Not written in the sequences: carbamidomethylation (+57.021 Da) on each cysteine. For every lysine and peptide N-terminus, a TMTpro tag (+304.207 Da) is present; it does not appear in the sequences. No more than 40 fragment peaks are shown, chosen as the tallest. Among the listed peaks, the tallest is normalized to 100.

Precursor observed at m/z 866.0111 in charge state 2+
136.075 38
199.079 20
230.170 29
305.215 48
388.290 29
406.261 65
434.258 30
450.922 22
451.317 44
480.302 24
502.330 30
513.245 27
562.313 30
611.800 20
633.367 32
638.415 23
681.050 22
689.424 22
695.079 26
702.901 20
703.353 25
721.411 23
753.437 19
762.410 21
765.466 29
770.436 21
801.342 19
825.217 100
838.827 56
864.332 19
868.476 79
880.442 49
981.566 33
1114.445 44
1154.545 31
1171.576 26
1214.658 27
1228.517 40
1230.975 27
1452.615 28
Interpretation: SLFTDLVAEK (probable)
Elemental formula: C67[13C]14H133N13[15N]4O23 | Matched intensity: 17% | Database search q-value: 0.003 | Species: Homo sapiens | Measured neutral mass: 1730.008 Da | Stretches of unproven order: S1-T4, V7-E9
Peak identities:
* 305.215 = whole tag
* 451.317 = y1
* 753.437 = b4
* 868.476 = b5
* 981.566 = b6

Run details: The sample was obtained from Homo sapiens. Conditions of this sample: run type: fraction series; material: spinal cord tissue; extract: high-pH reversed-phase peptide fraction; fraction: 06. Enzyme: trypsin. Setup: Orbitrap Astral, HCD.